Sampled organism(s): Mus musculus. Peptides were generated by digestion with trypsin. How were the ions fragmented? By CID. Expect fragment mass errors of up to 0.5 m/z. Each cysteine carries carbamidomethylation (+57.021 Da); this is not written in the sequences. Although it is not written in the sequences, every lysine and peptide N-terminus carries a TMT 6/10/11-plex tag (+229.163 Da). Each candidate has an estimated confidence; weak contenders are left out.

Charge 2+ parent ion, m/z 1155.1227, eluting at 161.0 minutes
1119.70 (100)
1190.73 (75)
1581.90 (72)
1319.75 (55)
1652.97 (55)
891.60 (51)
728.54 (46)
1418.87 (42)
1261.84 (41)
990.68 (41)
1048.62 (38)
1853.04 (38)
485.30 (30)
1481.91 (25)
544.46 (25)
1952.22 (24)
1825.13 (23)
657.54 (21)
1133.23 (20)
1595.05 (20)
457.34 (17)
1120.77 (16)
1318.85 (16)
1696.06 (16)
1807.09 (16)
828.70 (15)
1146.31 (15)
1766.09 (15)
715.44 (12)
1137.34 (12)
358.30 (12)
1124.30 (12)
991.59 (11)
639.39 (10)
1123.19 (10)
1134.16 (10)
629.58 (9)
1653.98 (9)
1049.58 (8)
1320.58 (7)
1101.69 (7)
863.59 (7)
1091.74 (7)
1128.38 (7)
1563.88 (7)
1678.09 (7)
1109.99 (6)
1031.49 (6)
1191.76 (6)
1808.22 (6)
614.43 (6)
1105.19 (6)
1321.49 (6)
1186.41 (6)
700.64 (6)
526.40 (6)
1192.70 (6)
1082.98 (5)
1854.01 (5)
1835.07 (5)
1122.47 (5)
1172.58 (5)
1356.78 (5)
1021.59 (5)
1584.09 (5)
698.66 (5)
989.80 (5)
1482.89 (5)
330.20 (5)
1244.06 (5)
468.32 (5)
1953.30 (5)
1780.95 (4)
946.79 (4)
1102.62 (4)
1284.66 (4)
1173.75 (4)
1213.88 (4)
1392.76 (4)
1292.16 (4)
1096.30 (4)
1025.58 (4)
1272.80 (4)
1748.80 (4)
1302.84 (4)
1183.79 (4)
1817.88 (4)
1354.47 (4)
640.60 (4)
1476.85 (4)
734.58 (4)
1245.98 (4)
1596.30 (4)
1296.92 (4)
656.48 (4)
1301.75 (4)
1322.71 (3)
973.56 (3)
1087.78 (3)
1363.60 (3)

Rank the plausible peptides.
QVSLAYVEAAGYLTEPVNR
Match probability: 0.99

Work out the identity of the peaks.
y10 or b8 1119.70, y11 1190.73, y14 1581.90, y12 1319.75, y15 1652.97, b6 891.60, b5 728.54, y13 1418.87, b10 1261.84, b7 990.68, y9 1048.62, y17 1853.04, y4 485.30, b12 1481.91, b3 544.46, y18 1952.22, b15 1825.13, b4 657.54, b13 1595.05, b2 457.34, b11 1318.85, b14 1696.06, b15-H2O 1807.09, y7 828.70, precursor-H2O++ 1146.31, y16 1766.09, y6 715.44, b1 358.30, y8 991.59, b4-H2O 639.39, a4 629.58, y15 iso1 1653.98, y9 iso1 1049.58, y12 iso1 1320.58, a6 863.59, a8 1091.74, y14-H2O 1563.88, b14-H2O 1678.09, y11 iso1 1191.76, b15-H2O iso1 1808.22, y5 614.43, a5 700.64, b3-H2O 526.40, y17 iso1 1854.01, y17-H2O 1835.07, b12 iso1 1482.89, y4-NH3 468.32, y18 iso1 1953.30, y12-NH3 1302.84